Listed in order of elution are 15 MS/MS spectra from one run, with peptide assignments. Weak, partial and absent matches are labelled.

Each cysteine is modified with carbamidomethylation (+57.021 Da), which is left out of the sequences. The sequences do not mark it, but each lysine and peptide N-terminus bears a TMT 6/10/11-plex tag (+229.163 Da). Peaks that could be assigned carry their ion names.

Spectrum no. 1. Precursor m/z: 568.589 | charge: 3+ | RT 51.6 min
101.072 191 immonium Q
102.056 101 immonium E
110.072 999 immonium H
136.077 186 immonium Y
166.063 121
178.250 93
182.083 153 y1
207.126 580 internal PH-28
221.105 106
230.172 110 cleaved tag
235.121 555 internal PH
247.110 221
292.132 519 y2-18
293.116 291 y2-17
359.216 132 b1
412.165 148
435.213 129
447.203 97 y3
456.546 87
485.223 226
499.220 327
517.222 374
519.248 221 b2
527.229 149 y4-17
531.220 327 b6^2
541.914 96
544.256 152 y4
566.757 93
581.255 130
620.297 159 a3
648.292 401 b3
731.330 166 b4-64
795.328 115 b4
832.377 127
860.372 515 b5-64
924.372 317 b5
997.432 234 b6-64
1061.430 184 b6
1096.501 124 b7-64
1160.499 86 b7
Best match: ECEM[Oxidation]EHVPHQY (almost certain, 99%)

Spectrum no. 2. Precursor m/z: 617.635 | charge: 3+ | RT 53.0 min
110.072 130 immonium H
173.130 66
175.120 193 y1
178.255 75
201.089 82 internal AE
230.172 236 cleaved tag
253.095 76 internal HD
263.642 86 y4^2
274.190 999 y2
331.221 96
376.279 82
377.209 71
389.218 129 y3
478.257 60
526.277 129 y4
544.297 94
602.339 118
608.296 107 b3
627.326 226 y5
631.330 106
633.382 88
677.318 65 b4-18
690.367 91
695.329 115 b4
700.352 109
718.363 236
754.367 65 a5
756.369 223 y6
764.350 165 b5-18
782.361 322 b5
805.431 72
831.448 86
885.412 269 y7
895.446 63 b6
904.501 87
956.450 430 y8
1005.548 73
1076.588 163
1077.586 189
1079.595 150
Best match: M[Dioxidation]TNSSIAEETHDVR (highly likely, 85%)

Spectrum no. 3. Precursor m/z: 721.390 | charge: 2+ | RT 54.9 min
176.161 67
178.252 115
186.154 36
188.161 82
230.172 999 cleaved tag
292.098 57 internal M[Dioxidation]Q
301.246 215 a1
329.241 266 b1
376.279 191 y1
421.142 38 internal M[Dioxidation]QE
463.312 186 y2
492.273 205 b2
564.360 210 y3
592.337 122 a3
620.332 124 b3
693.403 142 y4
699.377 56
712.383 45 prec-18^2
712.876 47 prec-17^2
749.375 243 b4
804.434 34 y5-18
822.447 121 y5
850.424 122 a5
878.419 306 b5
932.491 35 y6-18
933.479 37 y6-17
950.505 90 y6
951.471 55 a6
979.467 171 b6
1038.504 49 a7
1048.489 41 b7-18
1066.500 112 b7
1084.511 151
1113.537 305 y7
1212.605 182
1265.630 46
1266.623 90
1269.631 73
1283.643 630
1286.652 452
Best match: VM[Dioxidation]QEETSK (highly likely, 90%)

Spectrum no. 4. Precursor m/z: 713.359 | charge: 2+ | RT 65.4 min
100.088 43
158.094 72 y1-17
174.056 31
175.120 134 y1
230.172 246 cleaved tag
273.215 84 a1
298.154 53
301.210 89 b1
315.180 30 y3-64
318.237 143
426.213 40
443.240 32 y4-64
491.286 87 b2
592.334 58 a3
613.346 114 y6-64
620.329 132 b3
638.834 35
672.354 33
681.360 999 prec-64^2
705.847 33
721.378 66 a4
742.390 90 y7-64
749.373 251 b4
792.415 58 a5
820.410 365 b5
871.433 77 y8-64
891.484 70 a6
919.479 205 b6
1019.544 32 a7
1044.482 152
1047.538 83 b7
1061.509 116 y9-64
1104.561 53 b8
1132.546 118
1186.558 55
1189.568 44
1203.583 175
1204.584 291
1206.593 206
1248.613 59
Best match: AW[Trp->Kynurenin]EEAVQGM[Oxidation]R (highly likely, 90%)

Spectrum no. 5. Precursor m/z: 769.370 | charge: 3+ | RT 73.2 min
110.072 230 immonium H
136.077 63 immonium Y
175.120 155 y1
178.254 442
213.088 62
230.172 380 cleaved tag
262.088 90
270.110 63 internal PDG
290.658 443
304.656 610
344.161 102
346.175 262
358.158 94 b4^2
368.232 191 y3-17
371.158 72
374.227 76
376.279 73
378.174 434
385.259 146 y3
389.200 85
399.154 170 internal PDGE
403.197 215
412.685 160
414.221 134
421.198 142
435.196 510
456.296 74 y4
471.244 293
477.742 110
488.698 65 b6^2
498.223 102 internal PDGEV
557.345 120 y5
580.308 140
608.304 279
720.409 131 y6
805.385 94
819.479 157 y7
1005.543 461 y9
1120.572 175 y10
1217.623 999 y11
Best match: CDGH[Oxidation]M[Oxidation]NIPDGEVYTAPLR (more likely than not, 70%)

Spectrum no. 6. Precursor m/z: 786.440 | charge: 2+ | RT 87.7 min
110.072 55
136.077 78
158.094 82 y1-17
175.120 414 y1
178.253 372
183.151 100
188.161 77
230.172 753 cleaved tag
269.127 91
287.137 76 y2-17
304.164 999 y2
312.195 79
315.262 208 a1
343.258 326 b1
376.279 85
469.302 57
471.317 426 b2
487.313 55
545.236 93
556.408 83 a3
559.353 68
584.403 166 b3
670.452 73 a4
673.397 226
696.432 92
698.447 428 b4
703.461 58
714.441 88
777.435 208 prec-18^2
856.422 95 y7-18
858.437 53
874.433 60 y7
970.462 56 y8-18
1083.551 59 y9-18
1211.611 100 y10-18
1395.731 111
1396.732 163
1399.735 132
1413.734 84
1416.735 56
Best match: LQLNP[Oxidation]LTQDER (more likely than not, 65%)

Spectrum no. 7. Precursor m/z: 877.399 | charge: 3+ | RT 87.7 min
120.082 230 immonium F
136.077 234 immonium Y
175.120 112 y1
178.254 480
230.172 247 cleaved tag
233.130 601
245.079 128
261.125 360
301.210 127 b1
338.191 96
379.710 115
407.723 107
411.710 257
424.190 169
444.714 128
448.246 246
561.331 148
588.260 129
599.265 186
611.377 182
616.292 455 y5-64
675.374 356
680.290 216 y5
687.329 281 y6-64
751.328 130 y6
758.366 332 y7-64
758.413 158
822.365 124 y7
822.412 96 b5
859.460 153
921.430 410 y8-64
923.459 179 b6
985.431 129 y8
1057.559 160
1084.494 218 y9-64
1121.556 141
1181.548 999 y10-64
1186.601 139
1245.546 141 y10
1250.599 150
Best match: AMLNM[Dioxidation]TFDEAPYYAAPM[Oxidation]TCR (less likely, 20%) / AM[Dioxidation]LNMTFDEAPYYAAPM[Oxidation]TCR (less likely, 20%)
Localization is not certain.

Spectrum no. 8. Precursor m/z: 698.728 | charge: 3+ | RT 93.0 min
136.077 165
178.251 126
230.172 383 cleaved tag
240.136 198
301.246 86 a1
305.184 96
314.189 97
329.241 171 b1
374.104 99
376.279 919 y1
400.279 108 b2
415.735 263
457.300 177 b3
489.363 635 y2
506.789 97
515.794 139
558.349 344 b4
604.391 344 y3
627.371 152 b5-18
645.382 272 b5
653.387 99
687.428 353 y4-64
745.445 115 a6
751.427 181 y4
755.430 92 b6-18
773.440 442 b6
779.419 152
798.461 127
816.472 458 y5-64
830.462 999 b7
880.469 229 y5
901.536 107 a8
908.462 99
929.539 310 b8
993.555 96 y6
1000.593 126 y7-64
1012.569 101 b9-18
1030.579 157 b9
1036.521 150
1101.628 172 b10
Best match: VAGTSQGVTALQ[Deamidated]M[Oxidation]DIK (almost certain, 99%)

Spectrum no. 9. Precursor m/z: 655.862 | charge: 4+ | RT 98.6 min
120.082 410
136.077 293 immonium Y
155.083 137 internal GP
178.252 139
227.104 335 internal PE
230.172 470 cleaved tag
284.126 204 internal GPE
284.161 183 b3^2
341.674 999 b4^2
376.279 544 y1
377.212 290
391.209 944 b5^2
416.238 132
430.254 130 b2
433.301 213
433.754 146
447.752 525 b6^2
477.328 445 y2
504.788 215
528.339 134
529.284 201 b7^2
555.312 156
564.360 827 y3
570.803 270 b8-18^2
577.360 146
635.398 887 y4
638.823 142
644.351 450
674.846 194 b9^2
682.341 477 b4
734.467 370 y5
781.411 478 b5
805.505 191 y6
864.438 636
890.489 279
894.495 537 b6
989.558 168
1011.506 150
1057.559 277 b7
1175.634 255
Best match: EAHDVIYTW[Trp->Kynurenin]AGPEIAVASTK (highly likely, 85%)

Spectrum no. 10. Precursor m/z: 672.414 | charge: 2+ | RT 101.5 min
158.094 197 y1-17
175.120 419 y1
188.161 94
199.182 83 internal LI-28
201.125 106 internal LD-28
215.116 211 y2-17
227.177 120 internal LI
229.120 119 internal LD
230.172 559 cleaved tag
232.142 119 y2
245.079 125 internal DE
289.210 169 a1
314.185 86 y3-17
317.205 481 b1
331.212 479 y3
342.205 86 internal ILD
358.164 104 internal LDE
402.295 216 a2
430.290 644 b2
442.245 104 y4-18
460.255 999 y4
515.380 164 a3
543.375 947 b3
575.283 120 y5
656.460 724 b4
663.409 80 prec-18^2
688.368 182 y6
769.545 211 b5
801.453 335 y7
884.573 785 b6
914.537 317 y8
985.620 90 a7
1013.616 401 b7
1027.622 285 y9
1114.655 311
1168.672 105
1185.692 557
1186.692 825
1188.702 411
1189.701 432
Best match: SLIILDEVGR (almost certain, 99%)

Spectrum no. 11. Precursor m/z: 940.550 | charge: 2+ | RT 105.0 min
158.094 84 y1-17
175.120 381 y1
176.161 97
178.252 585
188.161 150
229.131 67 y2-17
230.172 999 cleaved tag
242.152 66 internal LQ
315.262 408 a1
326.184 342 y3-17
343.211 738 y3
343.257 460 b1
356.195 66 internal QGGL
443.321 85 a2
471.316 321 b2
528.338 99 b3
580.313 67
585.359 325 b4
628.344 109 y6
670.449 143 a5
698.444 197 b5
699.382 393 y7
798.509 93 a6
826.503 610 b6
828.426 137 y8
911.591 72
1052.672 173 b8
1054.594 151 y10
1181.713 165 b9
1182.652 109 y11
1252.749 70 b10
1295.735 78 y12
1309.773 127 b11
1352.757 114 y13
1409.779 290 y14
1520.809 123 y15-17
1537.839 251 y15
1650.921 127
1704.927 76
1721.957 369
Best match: LQGGLQLIEAGVEPAR (almost certain, 99%)

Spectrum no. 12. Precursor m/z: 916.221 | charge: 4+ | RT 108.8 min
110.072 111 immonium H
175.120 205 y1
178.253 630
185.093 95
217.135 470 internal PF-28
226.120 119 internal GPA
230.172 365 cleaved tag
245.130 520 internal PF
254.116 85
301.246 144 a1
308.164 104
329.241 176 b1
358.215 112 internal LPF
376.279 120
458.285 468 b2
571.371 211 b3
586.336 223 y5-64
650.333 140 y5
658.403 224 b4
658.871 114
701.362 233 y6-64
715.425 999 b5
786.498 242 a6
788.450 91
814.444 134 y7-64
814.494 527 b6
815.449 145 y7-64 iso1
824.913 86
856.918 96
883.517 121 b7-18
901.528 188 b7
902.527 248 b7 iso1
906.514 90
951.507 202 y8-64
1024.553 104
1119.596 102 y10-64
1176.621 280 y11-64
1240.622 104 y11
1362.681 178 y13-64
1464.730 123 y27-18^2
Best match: VELSGVSTTNVN[Deamidated]LPFITMTGEGPAHLDM[Oxidation]NITR as its M+1 isotope (more likely than not, 70%) / VELSGVSTTN[Deamidated]VNLPFITMTGEGPAHLDM[Oxidation]NITR as its M+1 isotope (less likely, 15%) / VELSGVSTTNVNLPFITMTGEGPAHLDM[Oxidation]NITR as its M+2 isotope (less likely, 5%)
Deamidation and a 13C precursor both add about 1 Da.

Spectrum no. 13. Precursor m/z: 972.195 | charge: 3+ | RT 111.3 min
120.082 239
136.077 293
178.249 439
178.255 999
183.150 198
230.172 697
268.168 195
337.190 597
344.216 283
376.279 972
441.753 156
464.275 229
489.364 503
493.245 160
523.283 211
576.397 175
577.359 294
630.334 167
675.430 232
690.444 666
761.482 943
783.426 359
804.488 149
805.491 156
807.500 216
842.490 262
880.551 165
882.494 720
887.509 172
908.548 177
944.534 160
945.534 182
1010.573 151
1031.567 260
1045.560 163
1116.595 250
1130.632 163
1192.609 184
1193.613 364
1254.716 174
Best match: unknown

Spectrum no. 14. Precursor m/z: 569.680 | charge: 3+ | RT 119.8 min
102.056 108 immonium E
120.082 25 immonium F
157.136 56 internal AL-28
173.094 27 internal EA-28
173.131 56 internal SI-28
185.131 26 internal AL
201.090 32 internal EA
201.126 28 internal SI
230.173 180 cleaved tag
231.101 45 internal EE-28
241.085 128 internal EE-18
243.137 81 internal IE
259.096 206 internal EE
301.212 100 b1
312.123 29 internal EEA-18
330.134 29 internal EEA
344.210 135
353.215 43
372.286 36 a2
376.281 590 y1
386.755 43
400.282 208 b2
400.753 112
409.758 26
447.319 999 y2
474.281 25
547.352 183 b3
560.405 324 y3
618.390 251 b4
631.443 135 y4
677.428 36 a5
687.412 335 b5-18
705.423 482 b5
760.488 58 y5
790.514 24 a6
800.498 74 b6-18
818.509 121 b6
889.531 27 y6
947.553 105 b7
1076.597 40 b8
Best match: AVFASIEEALAK (almost certain, 99%)

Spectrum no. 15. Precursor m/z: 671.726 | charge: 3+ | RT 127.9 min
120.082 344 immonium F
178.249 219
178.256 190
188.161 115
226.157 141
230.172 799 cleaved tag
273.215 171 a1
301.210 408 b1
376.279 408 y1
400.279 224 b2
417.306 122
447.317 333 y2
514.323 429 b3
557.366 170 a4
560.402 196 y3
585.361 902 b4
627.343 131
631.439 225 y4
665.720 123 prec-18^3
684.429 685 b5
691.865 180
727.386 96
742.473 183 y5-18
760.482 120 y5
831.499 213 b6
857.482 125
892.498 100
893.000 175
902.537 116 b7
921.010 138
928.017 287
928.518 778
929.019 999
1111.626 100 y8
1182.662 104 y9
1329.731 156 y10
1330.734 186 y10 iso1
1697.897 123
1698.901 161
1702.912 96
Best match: AVNAVFASIEEALAK with a sodium ion in place of a proton (+21.982 Da) (unlocalised) (highly likely, 90%)

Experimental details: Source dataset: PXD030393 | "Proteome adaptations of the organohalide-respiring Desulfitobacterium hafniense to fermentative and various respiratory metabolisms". The specimen is from Desulfitobacterium hafniense DCB-2. Enzyme used for proteolysis: trypsin. Instrument and fragmentation method: Orbitrap Fusion Lumos, HCD.